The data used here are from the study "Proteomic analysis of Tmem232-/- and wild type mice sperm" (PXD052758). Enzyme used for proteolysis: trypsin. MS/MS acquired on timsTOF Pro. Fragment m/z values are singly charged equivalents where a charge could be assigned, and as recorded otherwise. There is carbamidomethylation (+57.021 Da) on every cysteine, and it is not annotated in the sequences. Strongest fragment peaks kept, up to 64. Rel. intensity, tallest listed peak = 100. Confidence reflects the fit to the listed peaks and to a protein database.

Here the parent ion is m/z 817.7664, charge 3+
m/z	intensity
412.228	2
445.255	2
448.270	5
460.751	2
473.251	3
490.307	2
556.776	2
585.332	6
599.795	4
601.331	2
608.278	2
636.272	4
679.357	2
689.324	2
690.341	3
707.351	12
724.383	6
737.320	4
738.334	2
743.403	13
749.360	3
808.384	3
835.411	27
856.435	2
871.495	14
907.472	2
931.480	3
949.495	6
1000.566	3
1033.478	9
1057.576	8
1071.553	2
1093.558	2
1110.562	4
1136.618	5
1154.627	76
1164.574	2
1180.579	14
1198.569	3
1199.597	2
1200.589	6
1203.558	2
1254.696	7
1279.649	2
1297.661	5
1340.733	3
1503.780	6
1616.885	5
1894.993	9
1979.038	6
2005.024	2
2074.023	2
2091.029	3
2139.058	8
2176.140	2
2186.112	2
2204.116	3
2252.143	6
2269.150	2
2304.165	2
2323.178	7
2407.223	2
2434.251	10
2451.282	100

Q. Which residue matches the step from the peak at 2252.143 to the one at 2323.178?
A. Observed difference: 71.035. Matching residue: alanine (A). Residue mass: 71.037.

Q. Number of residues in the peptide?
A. 21 residues in total.

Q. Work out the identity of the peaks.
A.
445.255 a4
448.270 y4
473.251 b4
585.332 y5
599.795 b10 2+
679.357 a6
707.351 b6
743.403 y7
835.411 b7
871.495 y8
931.480 b8-NH3
1057.576 y9
1093.558 b9-H2O
1136.618 y10-H2O
1154.627 y10
1180.579 b10-H2O
1198.569 b10
1279.649 b11-H2O
1297.661 b11
1340.733 y12
1503.780 y13
1616.885 y14
1979.038 y17
2074.023 b18-NH3
2091.029 b18
2139.058 y18
2176.140 a19
2186.112 b19-H2O
2204.116 b19
2252.143 y19
2323.178 y20
2451.282 precursor

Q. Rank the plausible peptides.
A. {"KALCSFQIYSVPWKGTHSLTK": "very high"}